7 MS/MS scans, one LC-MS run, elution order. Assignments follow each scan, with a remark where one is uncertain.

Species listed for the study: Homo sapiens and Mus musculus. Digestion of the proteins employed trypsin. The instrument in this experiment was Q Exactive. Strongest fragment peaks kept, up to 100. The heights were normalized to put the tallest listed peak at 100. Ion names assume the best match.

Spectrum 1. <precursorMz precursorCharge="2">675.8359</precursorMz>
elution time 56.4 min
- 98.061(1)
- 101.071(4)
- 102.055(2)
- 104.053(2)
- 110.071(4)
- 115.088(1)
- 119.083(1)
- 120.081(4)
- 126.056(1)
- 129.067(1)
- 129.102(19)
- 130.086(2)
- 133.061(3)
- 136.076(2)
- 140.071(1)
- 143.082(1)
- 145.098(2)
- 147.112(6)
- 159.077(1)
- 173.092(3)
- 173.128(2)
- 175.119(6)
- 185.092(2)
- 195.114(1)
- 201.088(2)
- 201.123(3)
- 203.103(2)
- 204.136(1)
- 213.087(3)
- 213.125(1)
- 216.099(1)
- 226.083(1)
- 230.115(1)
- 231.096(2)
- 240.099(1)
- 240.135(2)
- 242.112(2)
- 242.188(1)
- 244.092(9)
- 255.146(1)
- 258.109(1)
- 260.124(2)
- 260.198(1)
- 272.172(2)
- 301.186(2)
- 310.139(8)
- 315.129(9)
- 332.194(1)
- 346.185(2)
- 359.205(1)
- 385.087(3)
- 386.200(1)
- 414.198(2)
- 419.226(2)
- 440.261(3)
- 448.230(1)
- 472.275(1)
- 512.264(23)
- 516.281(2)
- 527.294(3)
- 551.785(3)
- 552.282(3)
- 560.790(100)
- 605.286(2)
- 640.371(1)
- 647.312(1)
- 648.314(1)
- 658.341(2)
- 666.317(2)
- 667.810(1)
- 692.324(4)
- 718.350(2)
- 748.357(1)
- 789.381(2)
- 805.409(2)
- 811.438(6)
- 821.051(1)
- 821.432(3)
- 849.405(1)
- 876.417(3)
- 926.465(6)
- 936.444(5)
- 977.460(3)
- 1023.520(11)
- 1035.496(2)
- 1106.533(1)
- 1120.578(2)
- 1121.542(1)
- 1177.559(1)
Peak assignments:
175.119,y1 +R
272.172,y2 +P
440.261,y4 +PA
527.294,y5 +S
640.371,y6 +L
811.438,y8 +GN
926.465,y9 +N[+0.9840]
1023.520,y10 +P
512.264,y10^2+
1120.578,y11 +P
560.790,y11^2+
231.096,b2 +ET
255.146,y2-NH3
551.785,y11-H2O^2+
552.282,y11-NH3^2+
213.087,b2-H2O
310.139,b3-H2O
102.055,a1
203.103,a2
173.128,LS-CO internal
185.092,SP internal
195.114,PP internal
201.123,LS internal
Peptide: ETPPN[+0.9840]GNLSPAPR, confident
Formula: C57H91N17O21
Protein match: Protein PRRC2A (PRRC2A, P48634)
Neutral mass: 1349.657 Da
Order taken from the database: E1-T2, G6-N7, P10-A11

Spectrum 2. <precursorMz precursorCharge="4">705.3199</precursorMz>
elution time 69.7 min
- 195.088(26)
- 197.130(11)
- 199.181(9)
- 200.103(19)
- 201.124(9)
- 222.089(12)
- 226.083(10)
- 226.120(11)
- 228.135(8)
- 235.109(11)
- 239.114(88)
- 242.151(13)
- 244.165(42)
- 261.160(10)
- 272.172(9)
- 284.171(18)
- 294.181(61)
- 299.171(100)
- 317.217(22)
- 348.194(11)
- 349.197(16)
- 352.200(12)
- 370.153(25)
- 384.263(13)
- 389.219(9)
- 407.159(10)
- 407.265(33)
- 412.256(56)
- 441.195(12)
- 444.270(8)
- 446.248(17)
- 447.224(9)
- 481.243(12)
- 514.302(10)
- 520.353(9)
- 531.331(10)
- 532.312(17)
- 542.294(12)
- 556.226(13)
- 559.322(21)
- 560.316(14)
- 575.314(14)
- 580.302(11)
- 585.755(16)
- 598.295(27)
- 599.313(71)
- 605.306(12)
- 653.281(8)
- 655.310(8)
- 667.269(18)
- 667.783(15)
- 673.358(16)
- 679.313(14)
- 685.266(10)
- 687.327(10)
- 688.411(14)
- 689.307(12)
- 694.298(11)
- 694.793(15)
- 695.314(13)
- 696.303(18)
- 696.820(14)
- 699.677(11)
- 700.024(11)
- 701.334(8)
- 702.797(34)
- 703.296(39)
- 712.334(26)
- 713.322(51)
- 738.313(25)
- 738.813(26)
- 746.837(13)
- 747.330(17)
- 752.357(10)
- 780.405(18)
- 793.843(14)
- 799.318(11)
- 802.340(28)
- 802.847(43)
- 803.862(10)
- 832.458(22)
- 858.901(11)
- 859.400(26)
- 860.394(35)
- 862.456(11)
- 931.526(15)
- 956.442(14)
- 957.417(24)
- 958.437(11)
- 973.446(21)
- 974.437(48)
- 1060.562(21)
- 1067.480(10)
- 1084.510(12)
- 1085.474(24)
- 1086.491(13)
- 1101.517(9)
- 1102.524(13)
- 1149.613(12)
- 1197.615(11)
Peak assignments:
284.171,y2 +HK
598.295,y5 +GEQ
200.103,y5^3+
713.322,y6 +N[+0.9840]
860.394,y7 +F
974.437,y8 +N
239.114,b2 +TH
370.153,b3 +M
441.195,b4 +A
556.226,b5 +D
685.266,b6 +E
799.318,b7 +N
585.755,b10^2+ +KNE
667.269,b11^2+ +Y
702.797,b12^2+ +A
738.313,b13^2+ +A
802.340,b14^2+ +Q
858.901,b15^2+ +L
695.314,y6-H2O
696.303,y6-NH3
957.417,y8-NH3
1085.474,y9-NH3
793.843,b14-NH3^2+
407.159,NEY internal
703.296,b12^2+ M+1
738.813,b13^2+ M+1
802.847,b14^2+ M+1
Peptide: THMADENKNEYAAQLQNFN[+0.9840]GEQHK, fairly confident
Formula: C118H176N36O43S
Neutral mass: 2817.250 Da
Order taken from the database: T1-H2, K8-E10, G20-Q22, H23-K24

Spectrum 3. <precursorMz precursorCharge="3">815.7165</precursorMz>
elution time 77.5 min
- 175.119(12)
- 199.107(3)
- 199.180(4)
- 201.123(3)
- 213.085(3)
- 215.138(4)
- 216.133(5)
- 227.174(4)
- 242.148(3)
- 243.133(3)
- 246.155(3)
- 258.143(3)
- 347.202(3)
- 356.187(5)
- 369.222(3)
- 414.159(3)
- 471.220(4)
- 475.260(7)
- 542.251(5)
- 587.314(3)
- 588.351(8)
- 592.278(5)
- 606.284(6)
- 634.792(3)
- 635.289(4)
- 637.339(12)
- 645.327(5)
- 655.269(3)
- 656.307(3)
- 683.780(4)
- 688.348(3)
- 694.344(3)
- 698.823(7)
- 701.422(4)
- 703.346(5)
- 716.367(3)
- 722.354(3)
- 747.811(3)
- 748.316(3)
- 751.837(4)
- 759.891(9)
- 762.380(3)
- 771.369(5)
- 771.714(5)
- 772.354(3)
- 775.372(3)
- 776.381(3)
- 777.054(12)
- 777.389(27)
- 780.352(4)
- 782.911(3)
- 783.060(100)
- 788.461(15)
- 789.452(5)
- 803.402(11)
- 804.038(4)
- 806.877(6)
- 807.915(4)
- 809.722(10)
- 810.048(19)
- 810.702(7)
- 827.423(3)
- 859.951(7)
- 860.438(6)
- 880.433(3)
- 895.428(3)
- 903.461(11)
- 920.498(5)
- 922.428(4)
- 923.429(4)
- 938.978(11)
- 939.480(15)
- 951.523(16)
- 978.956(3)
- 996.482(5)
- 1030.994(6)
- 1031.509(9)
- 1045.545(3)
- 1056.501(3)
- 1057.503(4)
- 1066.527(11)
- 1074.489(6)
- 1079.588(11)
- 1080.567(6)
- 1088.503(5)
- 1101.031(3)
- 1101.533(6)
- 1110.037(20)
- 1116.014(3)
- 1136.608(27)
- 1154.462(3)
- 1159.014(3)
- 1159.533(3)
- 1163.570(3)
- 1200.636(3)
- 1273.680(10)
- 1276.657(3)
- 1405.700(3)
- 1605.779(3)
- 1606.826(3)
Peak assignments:
175.119,y1 +R
246.155,y2 +A
347.202,y3 +T
475.260,y4 +Q
588.351,y5 +L
701.422,y6 +I
788.461,y7 +S
951.523,y8 +Y
1079.588,y9 +Q
1136.608,y10 +G
1273.680,y11 +H
637.339,y11^2+
716.367,y13^2+ +GT
759.891,y14^2+ +S
1605.779,y15 +S
803.402,y15^2+
859.951,y16^2+ +I
903.461,y17^2+ +S
938.978,y18^2+ +A
996.482,y19^2+ +D
1159.014,y22^2+ +SAS[+79.9663]
216.133,b2 +KS
655.269,b13^2+
683.780,b14^2+ +G
747.811,b15^2+ +Q
1030.994,y20-H3PO4^2+
1066.527,y21-H3PO4^2+
1110.037,y22-H3PO4^2+
199.107,b2-NH3
356.187,b4-H3PO4
471.220,b5-H3PO4
542.251,b6-H3PO4
1074.489,b12-H3PO4
1154.462,b12-H2O
606.284,b13-H3PO4^2+
634.792,b14-H3PO4^2+
698.823,b15-H3PO4^2+
780.352,b16-H3PO4^2+
880.433,b18-H3PO4^2+
783.060,prec-H3PO4^3+
809.722,prec-H2O^3+
810.048,prec-NH3^3+
199.180,IL-CO internal
201.123,SI internal
227.174,IL internal
242.148,LQ internal
635.289,b14-H3PO4^2+ M+1
748.316,b15^2+ M+1
939.480,y18^2+ M+1
Peptide: KSAS[+79.9663]DASISSGTHGQYSILQTAR, confident
Formula: C98H162N31O40P
Protein match: Synaptojanin-2 (SYNJ2, O15056)
Neutral mass: 2444.128 Da
Order taken from the database: A3-S4, G11-T12

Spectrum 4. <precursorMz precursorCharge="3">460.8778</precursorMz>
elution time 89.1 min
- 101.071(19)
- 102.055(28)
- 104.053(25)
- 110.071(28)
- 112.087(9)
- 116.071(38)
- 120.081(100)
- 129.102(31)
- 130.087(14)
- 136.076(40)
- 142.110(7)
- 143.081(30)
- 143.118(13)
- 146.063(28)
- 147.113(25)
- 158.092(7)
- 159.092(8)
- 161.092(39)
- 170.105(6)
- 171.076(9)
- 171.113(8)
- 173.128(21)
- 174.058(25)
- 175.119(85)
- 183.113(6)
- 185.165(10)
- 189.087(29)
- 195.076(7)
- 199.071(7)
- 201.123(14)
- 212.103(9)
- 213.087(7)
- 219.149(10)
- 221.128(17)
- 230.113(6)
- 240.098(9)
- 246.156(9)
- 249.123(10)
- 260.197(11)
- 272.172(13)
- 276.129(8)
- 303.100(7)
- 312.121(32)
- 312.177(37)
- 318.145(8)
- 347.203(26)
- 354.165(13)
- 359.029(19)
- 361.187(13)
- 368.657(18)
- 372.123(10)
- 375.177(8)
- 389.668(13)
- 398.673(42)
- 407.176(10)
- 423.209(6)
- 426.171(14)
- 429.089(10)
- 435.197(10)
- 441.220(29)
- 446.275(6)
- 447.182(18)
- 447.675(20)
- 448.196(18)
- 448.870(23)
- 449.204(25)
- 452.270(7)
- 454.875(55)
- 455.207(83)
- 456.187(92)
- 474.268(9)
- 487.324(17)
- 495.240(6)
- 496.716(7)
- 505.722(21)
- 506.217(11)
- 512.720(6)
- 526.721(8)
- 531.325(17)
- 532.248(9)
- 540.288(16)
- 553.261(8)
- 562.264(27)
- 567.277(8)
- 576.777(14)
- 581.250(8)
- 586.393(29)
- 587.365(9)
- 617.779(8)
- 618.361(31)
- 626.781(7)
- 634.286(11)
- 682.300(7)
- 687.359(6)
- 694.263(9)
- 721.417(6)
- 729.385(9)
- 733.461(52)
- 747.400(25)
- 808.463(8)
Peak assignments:
175.119,y1 +R
312.177,y2 +H
441.220,y3 +E
540.288,y4 +V
687.359,y5 +F
456.187,y7^2+ +D[+37.9469]A
505.722,y8^2+ +V
562.264,y9^2+ +L
375.177,y9^3+
626.781,y10^2+ +E
158.092,y1-NH3
423.209,y3-H2O
447.182,y7-H2O^2+
447.675,y7-NH3^2+
496.716,y8-H2O^2+
553.261,y9-H2O^2+
617.779,y10-H2O^2+
240.098,b2-H2O
354.165,b3-NH3
101.071,a1
230.113,a2
454.875,prec-H2O^3+
455.207,prec-NH3^3+
102.055,imm E
110.071,imm H
112.087,imm R-NH3
120.081,imm F
Peptide: QELVDAFVEHR with a calcium ion in place of two protons (+37.947 Da) (unlocalised), fairly confident
Neutral mass: 1379.612 Da

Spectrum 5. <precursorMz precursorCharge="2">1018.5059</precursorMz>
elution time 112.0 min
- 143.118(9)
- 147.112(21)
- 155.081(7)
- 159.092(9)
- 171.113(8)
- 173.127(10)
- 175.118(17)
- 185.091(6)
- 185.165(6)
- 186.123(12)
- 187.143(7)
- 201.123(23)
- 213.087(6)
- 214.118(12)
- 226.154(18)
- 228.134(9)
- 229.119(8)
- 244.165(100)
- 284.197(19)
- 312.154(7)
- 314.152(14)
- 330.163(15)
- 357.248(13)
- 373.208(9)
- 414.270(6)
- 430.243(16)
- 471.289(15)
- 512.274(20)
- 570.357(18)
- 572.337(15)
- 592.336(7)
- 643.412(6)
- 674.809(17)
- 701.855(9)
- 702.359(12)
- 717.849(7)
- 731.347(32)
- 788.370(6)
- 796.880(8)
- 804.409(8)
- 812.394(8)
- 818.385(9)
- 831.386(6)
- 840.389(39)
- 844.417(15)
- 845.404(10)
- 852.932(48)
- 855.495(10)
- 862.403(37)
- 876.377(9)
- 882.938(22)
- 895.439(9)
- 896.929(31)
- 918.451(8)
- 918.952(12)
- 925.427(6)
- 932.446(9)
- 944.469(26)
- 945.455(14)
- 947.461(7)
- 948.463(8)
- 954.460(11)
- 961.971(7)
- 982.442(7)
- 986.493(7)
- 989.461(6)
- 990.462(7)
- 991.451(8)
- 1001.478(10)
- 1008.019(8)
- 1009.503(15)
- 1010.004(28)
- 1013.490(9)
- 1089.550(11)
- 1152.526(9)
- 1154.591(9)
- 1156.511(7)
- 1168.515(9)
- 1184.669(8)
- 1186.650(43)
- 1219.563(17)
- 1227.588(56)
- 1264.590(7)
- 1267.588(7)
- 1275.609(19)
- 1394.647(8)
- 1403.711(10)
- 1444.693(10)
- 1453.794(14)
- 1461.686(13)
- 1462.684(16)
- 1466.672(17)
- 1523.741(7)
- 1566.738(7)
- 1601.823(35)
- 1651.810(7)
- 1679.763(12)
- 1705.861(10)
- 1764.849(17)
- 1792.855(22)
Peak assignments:
147.112,y1 +K
244.165,y2 +P
357.248,y3 +L
471.289,y4 +N
570.357,y5 +V
1089.550,y10
1275.609,y12 +GE
1403.711,y13 +K
702.359,y13^2+
804.409,y15^2+ +GF
852.932,y16^2+ +P
918.451,y17^2+ +M
961.971,y18^2+ +S
201.123,b2 +IS
947.461,b9
1466.672,b14
1679.763,b16 +VN
840.389,b16^2+
1792.855,b17 +L
896.929,b17^2+
945.455,b18^2+ +P
226.154,y2-H2O
844.417,y16-NH3^2+
314.152,b3-H2O
831.386,b16-H2O^2+
173.127,a2
1764.849,a17
1009.503,prec-H2O^2+
1010.004,prec-NH3^2+
430.243,PGFK internal
918.952,y17^2+ M+1
948.463,b9 M+1
Peptide: ISMPGFKGEGPEVDVNLPK with a sodium ion in place of a proton (+21.982 Da) (unlocalised), fairly confident
Protein match: Neuroblast differentiation-associated protein AHNAK (AHNAK, Q09666)
Neutral mass: 2034.997 Da

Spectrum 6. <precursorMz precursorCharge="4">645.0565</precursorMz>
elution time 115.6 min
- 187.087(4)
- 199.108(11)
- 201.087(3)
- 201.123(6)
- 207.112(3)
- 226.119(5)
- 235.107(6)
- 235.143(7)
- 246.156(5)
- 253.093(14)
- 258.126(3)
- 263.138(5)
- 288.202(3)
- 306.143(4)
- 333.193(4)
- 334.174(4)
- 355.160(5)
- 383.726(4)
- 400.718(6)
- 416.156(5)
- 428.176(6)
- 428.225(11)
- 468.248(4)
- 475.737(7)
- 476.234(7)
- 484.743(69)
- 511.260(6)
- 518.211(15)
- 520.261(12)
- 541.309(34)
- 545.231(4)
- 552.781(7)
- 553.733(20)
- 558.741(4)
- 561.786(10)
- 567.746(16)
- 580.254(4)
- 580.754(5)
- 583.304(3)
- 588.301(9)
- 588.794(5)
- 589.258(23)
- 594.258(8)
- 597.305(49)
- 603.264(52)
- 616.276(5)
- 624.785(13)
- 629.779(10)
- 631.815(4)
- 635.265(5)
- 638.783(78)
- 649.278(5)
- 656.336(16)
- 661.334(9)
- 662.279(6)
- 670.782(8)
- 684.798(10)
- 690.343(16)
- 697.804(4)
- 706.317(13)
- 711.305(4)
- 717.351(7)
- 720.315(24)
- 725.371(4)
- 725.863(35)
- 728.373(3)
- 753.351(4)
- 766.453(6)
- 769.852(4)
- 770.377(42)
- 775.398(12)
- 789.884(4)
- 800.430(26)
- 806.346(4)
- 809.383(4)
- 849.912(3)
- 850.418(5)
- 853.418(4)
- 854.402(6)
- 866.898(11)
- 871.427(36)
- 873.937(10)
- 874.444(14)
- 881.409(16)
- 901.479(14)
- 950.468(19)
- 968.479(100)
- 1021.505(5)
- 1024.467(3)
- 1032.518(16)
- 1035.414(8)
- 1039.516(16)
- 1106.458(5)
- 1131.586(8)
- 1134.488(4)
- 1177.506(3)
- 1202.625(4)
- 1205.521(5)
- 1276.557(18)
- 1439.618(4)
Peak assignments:
428.225,y4
541.309,y5 +L
656.336,y6 +D
770.377,y7 +N
871.427,y8 +T
968.479,y9 +P
484.743,y9^2+
1039.516,y10 +A
520.261,y10^2+
253.093,b2 +DH
416.156,b3 +Y
806.346,b6 +KDF
1035.414,b9 +GGD
518.211,b9^2+
1134.488,b10 +V
567.746,b10^2+
1205.521,b11 +A
603.264,b11^2+
1276.557,b12 +A
638.783,b12^2+
1439.618,b13 +Y
720.315,b13^2+
769.852,b14^2+ +V
753.351,y7-NH3
853.418,y8-H2O
854.402,y8-NH3
950.468,y9-H2O
475.737,y9-H2O^2+
476.234,y9-NH3^2+
1021.505,y10-H2O
511.260,y10-H2O^2+
558.741,b10-H2O^2+
594.258,b11-H2O^2+
629.779,b12-H2O^2+
711.305,b13-H2O^2+
199.108,PT internal
207.112,AY-CO internal
235.107,AY internal
235.143,YV-CO internal
263.138,YV internal
306.143,AAY internal
334.174,AYV internal
428.176,PTND internal
Peptide: DHYKDFGGDVAAYVAPTNDLN[-17.0265]GVR, leaning
Neutral mass: 2576.197 Da

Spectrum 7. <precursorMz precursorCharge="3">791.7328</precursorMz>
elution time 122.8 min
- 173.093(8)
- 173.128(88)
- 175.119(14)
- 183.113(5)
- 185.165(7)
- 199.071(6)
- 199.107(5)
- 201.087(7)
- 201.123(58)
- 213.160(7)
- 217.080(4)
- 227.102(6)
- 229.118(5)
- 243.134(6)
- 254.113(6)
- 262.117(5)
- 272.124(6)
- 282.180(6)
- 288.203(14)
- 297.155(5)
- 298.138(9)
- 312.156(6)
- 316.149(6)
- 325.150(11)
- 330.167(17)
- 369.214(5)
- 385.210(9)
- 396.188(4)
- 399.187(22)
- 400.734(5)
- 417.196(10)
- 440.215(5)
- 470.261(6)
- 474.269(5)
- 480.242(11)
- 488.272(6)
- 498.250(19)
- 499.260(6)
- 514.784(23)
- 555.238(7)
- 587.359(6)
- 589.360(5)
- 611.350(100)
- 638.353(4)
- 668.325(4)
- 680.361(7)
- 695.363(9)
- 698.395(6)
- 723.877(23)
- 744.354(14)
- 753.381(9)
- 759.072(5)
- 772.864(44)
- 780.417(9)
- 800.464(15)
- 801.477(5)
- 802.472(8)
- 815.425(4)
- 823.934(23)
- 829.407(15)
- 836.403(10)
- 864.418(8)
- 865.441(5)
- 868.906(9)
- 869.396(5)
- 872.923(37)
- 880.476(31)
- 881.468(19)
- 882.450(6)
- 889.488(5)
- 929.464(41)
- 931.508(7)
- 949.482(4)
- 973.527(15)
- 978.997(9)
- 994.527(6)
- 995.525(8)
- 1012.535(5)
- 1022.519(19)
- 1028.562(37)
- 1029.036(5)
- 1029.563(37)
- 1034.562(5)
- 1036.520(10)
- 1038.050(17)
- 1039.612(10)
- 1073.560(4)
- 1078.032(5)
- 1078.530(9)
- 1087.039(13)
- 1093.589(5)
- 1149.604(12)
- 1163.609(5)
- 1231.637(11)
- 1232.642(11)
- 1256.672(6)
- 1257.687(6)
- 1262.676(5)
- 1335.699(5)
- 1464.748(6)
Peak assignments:
175.119,y1 +R
288.203,y2 +I
611.350,y5 +PPE
744.354,y14^2+
772.864,y15^2+ +G
829.407,y16^2+ +L
872.923,y17^2+ +S
929.464,y18^2+ +L
978.997,y19^2+ +V
1022.519,y20^2+ +S
1087.039,y21^2+ +E
201.123,b2 +SL
330.167,b3 +E
417.196,b4 +S
695.363,y14-H3PO4^2+
723.877,y15-H3PO4^2+
780.417,y16-H3PO4^2+
823.934,y17-H3PO4^2+
880.476,y18-H3PO4^2+
973.527,y20-H3PO4^2+
1038.050,y21-H3PO4^2+
1078.032,y21-H2O^2+
1078.530,y21-NH3^2+
183.113,b2-H2O
312.156,b3-H2O
399.187,b4-H2O
881.468,b19-H3PO4^2+
173.128,a2
759.072,prec-H3PO4^3+
185.165,VL-CO internal
199.071,ES-H2O internal
199.107,PT internal
213.160,VL internal
217.080,ES internal
227.102,PE internal
243.134,LE internal
298.138,ESV-H2O internal
316.149,ESV internal
Peptide: SLESVLSLGPRPTGGGSS[+79.9663]PPEIR, leaning or SLESVLSLGPRPTGGGS[+79.9663]SPPEIR, doubtful
These differ only in where the modification sits.
Neutral mass: 2372.177 Da